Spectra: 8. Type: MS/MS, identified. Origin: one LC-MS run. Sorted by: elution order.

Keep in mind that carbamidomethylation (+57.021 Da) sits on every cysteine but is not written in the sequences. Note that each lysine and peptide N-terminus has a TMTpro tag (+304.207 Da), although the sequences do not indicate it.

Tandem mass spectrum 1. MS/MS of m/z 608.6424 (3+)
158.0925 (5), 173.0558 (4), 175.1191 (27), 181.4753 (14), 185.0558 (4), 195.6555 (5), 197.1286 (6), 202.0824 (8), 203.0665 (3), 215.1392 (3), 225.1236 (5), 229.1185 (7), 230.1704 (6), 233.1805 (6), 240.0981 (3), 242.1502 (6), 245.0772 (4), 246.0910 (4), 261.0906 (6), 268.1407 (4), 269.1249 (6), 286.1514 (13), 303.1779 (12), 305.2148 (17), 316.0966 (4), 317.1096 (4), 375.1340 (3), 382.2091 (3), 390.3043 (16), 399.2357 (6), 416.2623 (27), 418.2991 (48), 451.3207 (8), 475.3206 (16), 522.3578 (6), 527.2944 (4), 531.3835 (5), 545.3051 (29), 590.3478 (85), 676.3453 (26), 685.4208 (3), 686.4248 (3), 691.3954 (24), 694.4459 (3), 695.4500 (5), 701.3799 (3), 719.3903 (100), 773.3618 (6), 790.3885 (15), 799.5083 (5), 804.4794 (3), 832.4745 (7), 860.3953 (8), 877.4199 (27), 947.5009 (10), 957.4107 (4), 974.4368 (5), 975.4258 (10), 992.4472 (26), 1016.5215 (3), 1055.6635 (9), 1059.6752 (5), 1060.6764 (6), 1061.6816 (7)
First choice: IGDELDSNMELQR
ID confidence: confident, 99%
Other contenders: none
Annotated peaks: y1 175.1191 | y2 303.1779 | y3 416.2623 | y4 545.3051 | y5 676.3453 | y6 790.3885 | y7 877.4199 | y8 992.4472 | b1 418.2991 | b2 475.3206 | b3 590.3478 | b4 719.3903 | b5 832.4745 | b6 947.5009 | y1-NH3 158.0925 | y2-NH3 286.1514 | y3-NH3 399.2357 | y4-H2O 527.2944 | y6-NH3 773.3618 | y7-NH3 860.3953 | y8-H2O 974.4368 | y8-NH3 975.4258 | b4-H2O 701.3799 | b7-H2O 1016.5215 | a1 390.3043 | a4 691.3954 | a5 804.4794 | internal-GD 173.0558 | internal-DS-H2O 185.0558 | internal-SN 202.0824 | internal-DS 203.0665 | internal-LD 229.1185 | internal-LQ 242.1502 | internal-DE 245.0772 | internal-NM 246.0910 | internal-ME 261.0906 | internal-DSN 317.1096 | internal-NME 375.1340 | whole tag 305.2148

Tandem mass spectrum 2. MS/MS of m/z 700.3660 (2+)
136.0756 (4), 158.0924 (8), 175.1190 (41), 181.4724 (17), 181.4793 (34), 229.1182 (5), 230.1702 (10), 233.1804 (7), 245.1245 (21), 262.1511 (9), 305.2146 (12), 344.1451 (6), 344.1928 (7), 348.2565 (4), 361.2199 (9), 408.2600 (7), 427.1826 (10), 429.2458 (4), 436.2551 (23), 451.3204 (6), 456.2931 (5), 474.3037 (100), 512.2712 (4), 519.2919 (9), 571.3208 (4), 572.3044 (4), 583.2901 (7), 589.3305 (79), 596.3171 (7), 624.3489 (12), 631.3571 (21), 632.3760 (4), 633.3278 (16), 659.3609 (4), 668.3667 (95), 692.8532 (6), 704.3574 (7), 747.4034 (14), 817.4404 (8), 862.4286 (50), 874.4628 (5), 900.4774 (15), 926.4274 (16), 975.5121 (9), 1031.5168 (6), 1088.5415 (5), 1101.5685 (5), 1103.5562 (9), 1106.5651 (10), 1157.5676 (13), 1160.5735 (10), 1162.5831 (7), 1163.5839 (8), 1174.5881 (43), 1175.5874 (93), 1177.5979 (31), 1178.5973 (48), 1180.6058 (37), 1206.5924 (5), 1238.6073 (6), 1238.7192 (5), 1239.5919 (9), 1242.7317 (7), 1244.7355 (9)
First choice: MM(+15.99)LDDIVSR
ID confidence: confident, 98%
Other contenders: none
Annotated peaks: y1 175.1190 | y2 262.1511 | y3 361.2199 | y4 474.3037 | y5 589.3305 | y6 704.3574 | y7 817.4404 | b1 436.2551 | b2 583.2901 | b5 926.4274 | y1-NH3 158.0924 | y2-NH3 245.1245 | y3-NH3 344.1928 | y4-H2O 456.2931 | y5-H2O 571.3208 | y5-NH3 572.3044 | y8-CH4SO 900.4774 | b2-CH4SO 519.2919 | b3-CH4SO 632.3760 | b4-CH4SO 747.4034 | b5-CH4SO 862.4286 | b6-CH4SO 975.5121 | a1 408.2600 | precursor-CH4SO 2+ 668.3667 | internal-LD 229.1182 | internal-LDD 344.1451 | whole tag 305.2146

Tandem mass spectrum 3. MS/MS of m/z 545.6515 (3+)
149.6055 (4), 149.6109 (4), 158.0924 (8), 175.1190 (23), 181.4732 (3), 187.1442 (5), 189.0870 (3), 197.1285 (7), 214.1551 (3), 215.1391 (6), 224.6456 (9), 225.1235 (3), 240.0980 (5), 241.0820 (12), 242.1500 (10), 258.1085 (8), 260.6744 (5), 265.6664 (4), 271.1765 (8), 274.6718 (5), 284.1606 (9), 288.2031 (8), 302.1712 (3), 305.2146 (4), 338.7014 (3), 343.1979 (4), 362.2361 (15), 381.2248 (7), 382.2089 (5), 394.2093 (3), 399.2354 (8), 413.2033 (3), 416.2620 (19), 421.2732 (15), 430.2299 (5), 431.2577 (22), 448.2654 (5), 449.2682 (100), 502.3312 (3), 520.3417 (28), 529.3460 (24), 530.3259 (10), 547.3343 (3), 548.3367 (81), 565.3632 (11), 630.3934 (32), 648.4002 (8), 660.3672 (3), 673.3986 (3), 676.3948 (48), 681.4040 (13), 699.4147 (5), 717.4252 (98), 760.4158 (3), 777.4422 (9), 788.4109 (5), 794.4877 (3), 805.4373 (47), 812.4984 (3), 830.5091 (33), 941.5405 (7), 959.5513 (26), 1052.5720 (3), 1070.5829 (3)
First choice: GSVQELSTIQIR
ID confidence: confident, 99%
Other contenders: none
Annotated peaks: y1 175.1190 | y2 288.2031 | y3 416.2620 | y4 529.3460 | y5 630.3934 | y6 717.4252 | y7 830.5091 | y8 959.5513 | b1 362.2361 | b2 449.2682 | b3 548.3367 | b4 676.3948 | b5 805.4373 | y1-NH3 158.0924 | y2-NH3 271.1765 | y3-NH3 399.2354 | y6-H2O 699.4147 | y7-H2O 812.4984 | y8-H2O 941.5405 | y9-NH3 1070.5829 | b2-H2O 431.2577 | b3-H2O 530.3259 | b5-NH3 788.4109 | a2 421.2732 | a3 520.3417 | a4 648.4002 | a5 777.4422 | internal-TI-CO 187.1442 | internal-ST 189.0870 | internal-TI-H2O 197.1285 | internal-IQ-CO 214.1551 | internal-TI 215.1391 | internal-QE-H2O 240.0980 | internal-IQ 242.1500 | internal-QE 258.1085 | internal-LST-H2O 284.1606 | internal-LST 302.1712 | internal-TIQ 343.1979 | internal-STIQ 430.2299 | whole tag 305.2146

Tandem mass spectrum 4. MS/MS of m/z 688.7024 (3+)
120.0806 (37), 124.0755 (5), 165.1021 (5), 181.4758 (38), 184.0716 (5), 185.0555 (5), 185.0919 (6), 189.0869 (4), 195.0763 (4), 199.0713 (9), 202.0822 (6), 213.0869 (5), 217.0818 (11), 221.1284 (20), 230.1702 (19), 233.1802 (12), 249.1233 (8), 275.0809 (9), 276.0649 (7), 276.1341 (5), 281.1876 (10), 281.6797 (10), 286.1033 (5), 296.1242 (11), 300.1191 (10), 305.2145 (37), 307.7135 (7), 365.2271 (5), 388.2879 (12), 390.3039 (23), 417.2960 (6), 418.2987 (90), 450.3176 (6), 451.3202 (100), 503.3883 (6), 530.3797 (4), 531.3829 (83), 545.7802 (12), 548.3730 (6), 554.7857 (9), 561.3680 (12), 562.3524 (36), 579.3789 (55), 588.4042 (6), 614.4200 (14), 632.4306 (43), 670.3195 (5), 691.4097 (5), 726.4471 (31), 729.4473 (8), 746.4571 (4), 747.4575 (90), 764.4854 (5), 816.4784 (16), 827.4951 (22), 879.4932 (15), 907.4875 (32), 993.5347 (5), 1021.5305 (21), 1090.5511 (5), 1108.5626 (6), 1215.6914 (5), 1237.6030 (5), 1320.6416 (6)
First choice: LLTDCNSETFQK
ID confidence: confident, 99%
Other contenders: none
Annotated peaks: y1 451.3202 | y2 579.3789 | y3 726.4471 | y4 827.4951 | b1 418.2987 | b2 531.3829 | b3 632.4306 | b4 747.4575 | b5 907.4875 | b6 1021.5305 | b7 1108.5626 | b8 1237.6030 | y2-H2O 561.3680 | y2-NH3 562.3524 | y2-NH3 2+ 281.6797 | b3-H2O 614.4200 | b4-H2O 729.4473 | b7-H2O 1090.5511 | b9-H2O 1320.6416 | a1 390.3039 | a2 503.3883 | a5 879.4932 | a6 993.5347 | internal-NS-H2O 184.0716 | internal-TD-CO 189.0869 | internal-TD-H2O 199.0713 | internal-NS 202.0822 | internal-TD 217.0818 | internal-TF-CO 221.1284 | internal-TF 249.1233 | internal-CN 275.0809 | internal-DC 276.0649 | internal-FQ 276.1341 | immonium F 120.0806 | whole tag 305.2145

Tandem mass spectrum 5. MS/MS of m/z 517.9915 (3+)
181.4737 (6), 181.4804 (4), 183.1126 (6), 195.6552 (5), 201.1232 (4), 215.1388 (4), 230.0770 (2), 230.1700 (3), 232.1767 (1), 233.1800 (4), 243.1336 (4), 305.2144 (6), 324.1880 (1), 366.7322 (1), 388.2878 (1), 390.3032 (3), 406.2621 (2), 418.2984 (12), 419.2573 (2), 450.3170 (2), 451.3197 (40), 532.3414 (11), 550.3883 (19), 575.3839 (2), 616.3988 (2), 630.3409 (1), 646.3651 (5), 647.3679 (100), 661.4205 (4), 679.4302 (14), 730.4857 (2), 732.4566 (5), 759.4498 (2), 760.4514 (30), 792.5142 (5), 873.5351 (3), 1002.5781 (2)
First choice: INDIIEVK
ID confidence: confident, 99%
Other contenders: none
Annotated peaks: y1 451.3197 | y2 550.3883 | y3 679.4302 | y4 792.5142 | b1 418.2984 | b2 532.3414 | b3 647.3679 | b4 760.4514 | b5 873.5351 | b6 1002.5781 | y3-H2O 661.4205 | b3-NH3 630.3409 | a1 390.3032 | a4 732.4566 | internal-IE-CO 215.1388 | internal-ND 230.0770 | internal-IE 243.1336 | whole tag 305.2144

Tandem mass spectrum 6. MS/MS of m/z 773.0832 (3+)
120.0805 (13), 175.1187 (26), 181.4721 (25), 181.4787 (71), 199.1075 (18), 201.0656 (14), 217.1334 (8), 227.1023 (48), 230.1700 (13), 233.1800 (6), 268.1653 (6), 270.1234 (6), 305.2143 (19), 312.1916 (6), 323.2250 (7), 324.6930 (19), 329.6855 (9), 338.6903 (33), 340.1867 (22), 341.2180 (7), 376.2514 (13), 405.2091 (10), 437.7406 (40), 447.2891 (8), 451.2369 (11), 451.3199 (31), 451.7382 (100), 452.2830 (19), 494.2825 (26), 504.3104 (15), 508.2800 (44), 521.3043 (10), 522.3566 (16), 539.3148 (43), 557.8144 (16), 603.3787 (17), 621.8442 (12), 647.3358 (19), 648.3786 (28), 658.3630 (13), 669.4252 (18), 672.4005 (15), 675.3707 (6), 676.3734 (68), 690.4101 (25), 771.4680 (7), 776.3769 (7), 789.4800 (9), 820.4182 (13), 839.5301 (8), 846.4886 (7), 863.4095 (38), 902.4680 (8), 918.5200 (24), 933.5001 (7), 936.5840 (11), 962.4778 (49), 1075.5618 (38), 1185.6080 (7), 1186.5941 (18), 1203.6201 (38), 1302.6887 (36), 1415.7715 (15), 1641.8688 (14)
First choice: FSHPEIVQLVSELETER
ID confidence: confident, 99%
Other contenders: none
Annotated peaks: y1 175.1187 | y3 405.2091 | y5 647.3358 | y6 776.3769 | y7 863.4095 | y8 962.4778 | y9 1075.5618 | y10 1203.6201 | y11 1302.6887 | y12 1415.7715 | y14 1641.8688 | b1 452.2830 | b2 539.3148 | b3 676.3734 | b3 2+ 338.6903 | b5 902.4680 | b5 2+ 451.7382 | b6 2+ 508.2800 | b7 2+ 557.8144 | b8 2+ 621.8442 | y10-H2O 1185.6080 | y10-NH3 1186.5941 | b2-H2O 521.3043 | b3-H2O 658.3630 | b3-H2O 2+ 329.6855 | a3 648.3786 | internal-PE-CO 199.1075 | internal-PE 227.1023 | internal-PEI 340.1867 | internal-IVQ 341.2180 | immonium F 120.0805 | whole tag 305.2143

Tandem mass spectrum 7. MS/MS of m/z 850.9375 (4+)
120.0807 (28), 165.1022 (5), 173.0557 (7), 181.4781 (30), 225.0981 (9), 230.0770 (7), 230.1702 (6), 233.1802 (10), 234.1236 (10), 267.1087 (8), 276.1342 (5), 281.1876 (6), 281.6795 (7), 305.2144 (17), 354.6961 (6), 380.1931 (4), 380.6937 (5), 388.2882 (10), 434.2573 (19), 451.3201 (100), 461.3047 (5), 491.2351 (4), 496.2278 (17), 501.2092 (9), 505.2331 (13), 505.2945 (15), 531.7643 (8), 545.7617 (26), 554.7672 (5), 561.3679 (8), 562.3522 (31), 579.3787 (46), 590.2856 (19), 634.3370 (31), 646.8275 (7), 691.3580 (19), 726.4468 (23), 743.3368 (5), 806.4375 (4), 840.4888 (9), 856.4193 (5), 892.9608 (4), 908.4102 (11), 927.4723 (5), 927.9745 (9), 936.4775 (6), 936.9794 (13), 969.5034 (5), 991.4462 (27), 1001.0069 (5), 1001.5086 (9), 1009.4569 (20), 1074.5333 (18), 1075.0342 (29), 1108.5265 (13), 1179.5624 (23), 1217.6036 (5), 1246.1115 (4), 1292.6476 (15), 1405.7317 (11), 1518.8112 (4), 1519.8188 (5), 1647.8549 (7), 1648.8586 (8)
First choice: EAEGCGTVALLLEHSFELGDGANFQK
ID confidence: confident, 99%
Other contenders: none
Annotated peaks: y1 451.3201 | y2 579.3787 | y3 726.4468 | y4 840.4888 | b1 434.2573 | b2 505.2945 | b3 634.3370 | b4 691.3580 | b6 908.4102 | b7 1009.4569 | b8 1108.5265 | b9 1179.5624 | b10 1292.6476 | b11 1405.7317 | b12 1518.8112 | b13 1647.8549 | b14 2+ 892.9608 | b15 2+ 936.4775 | b17 2+ 1074.5333 | y2-H2O 561.3679 | y2-NH3 562.3522 | y2-NH3 2+ 281.6795 | b7-H2O 991.4462 | b15-H2O 2+ 927.4723 | b16-H2O 2+ 1001.0069 | internal-GD 173.0557 | internal-HS 225.0981 | internal-GDG 230.0770 | internal-EH 267.1087 | internal-FQ 276.1342 | internal-LEH 380.1931 | internal-EHSF 501.2092 | immonium F 120.0807 | whole tag 305.2144 | b15-H2O 2+ iso1 927.9745 | b16-H2O 2+ iso1 1001.5086 | b17 2+ iso1 1075.0342 | b12 iso1 1519.8188 | b13 iso1 1648.8586

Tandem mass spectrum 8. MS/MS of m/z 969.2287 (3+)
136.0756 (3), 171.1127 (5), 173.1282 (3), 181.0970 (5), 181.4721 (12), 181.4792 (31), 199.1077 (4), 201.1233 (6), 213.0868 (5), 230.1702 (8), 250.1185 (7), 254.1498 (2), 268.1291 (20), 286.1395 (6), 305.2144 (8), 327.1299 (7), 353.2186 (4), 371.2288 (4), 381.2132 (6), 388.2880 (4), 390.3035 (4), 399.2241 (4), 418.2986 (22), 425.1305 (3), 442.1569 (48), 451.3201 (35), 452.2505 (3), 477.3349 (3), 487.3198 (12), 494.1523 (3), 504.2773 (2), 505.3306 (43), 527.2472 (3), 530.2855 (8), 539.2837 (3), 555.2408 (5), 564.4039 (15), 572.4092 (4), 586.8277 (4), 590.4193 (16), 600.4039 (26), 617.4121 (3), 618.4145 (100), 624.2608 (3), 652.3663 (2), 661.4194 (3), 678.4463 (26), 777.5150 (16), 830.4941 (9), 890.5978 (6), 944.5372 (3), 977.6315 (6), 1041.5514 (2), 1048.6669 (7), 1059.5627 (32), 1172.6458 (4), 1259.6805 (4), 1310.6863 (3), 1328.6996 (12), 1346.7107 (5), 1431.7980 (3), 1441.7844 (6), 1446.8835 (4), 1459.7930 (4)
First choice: LSIPDNDLSSLPTSIASLVNLK
ID confidence: confident, 99%
Other contenders: none
Annotated peaks: y1 451.3201 | y2 564.4039 | y3 678.4463 | y4 777.5150 | y5 890.5978 | y6 977.6315 | y7 1048.6669 | y11 1446.8835 | b1 418.2986 | b2 505.3306 | b3 618.4145 | b5 830.4941 | b6 944.5372 | b7 1059.5627 | b8 1172.6458 | b9 1259.6805 | b10 1346.7107 | b11 1459.7930 | y3-NH3 661.4194 | b2-H2O 487.3198 | b3-H2O 600.4039 | b7-H2O 1041.5514 | b10-H2O 1328.6996 | b11-H2O 1441.7844 | a1 390.3035 | a2 477.3349 | a3 590.4193 | a11 1431.7980 | internal-PT-CO 171.1127 | internal-SI-CO 173.1282 | internal-PT-H2O 181.0970 | internal-PT 199.1077 | internal-SI 201.1233 | internal-PD 213.0868 | internal-PTS-H2O 268.1291 | internal-PTS 286.1395 | internal-PDN 327.1299 | internal-ASLV 371.2288 | internal-SLPT 399.2241 | internal-PDND 442.1569 | internal-PDNDL 555.2408 | whole tag 305.2144

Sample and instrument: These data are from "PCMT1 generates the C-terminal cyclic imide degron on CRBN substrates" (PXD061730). The study covers Homo sapiens and Mus musculus. The sample: run type: fraction series; material: hippocampus; tmt channels: wild type and Crbn knockout mice (4 each); fraction: 10. Protein cleavage by trypsin. Instrument = Orbitrap Eclipse; fragmentation = HCD.